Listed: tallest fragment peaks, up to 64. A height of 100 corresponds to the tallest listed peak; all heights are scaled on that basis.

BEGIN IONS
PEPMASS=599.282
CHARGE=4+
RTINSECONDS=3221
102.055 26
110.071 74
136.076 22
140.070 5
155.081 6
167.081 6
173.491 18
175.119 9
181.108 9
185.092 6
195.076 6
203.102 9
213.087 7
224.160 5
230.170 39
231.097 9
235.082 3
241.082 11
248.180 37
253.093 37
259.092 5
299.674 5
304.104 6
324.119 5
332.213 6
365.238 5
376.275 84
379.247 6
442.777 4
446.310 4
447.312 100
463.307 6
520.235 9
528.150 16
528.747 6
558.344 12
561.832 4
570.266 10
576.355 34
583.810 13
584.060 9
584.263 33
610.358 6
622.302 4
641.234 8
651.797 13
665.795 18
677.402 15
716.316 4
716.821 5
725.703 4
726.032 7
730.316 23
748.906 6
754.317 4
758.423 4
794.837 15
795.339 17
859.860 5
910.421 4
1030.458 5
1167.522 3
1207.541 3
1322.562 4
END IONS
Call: HDC[Carbamidomethyl]DLLREQYEEETEAK[TMT6plex] (prob. 99%)
PTMs: carbamidomethylation on C3 and a TMT 6/10/11-plex tag on K17
Fragment annotation: immonium E = 102.055, immonium H = 110.071, immonium Y = 136.076, internal-ET-CO = 203.102, internal-ET-H2O = 213.087, y2++ = 224.160, intact tag = 230.170, internal-ET = 231.097, b2-H2O = 235.082, internal-EE-H2O = 241.082, b2 = 253.093, internal-EE = 259.092, y1 = 376.275, y2 = 447.312, b8++ = 520.235, b4 = 528.150, y3-H2O = 558.344, y3 = 576.355, b9++ = 584.263, b5 = 641.234, b10++ = 665.795, y4 = 677.402, b11++ = 730.316, b6 = 754.317, b12++ = 794.837, b12++ M+1 = 795.339, b7 = 910.421, b9 = 1167.522

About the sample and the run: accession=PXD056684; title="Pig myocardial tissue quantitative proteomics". Sample: Sus scrofa domesticus. Recorded for this sample: strain: Large White; material: myocardial tissue. enzyme=trypsin. Fragment spectra were generated by HCD and measured on Orbitrap Fusion.